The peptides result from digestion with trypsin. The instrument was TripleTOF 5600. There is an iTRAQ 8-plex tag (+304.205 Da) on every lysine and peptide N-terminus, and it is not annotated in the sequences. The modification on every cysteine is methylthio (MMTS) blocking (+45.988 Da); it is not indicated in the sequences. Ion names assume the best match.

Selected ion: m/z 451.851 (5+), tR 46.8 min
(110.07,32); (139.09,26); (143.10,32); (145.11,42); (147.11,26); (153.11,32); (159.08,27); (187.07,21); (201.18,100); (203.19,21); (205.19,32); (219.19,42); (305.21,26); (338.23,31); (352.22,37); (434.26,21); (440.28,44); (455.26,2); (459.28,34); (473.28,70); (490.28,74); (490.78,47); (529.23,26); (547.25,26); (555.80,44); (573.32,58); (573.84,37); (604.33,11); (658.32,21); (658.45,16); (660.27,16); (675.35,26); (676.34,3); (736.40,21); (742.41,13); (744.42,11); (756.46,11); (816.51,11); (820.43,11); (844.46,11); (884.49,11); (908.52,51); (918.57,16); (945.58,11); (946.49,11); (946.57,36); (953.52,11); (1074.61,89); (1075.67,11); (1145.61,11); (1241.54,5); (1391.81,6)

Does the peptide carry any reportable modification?
No, nothing to report.

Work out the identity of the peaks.
y5: 908.52
y6++: 490.28
y7++: 555.80
b3++: 352.22
b4: 816.51
b5: 945.58
b5++: 473.28
b6: 1074.61
b7++: 573.32
cleaved tag: 305.21

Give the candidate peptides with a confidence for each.
IRELEEAMAGERDK (confidence 0.99)